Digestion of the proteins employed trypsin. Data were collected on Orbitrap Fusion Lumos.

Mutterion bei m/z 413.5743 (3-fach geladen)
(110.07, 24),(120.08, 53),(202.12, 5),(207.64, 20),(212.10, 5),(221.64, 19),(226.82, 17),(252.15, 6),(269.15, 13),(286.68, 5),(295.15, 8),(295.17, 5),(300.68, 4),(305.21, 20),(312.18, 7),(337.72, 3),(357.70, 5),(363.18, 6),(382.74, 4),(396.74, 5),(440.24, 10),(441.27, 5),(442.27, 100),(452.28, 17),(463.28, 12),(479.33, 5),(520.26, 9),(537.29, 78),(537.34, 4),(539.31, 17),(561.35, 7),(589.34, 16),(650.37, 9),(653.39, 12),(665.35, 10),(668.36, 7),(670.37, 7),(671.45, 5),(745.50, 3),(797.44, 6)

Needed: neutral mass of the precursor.
Subtract 1.00728 from the m/z and multiply the result by 3: 1237.701 Da.

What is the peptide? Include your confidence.
(+304.21)-HFLPQHR
Confidence: high

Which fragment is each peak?
312.18 (y2), 440.24 (y3), 537.29 (y4), 269.15 (y4++), 650.37 (y5), 797.44 (y6), 442.27 (b1), 221.64 (b1++), 589.34 (b2), 295.17 (b2++), 295.15 (y2-NH3), 520.26 (y4-NH3), 561.35 (a2), 363.18 (internal PQH), 110.07 (immonium H), 120.08 (immonium F), 305.21 (cleaved tag)

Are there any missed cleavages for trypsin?
The peptide contains none.

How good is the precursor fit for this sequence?
The calculated m/z is 413.5741, so the error is +0.5 ppm.

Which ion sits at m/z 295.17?
m/z: 295.17 | Ion: b2++ | Description: the first 2 residues (HF), charge 2+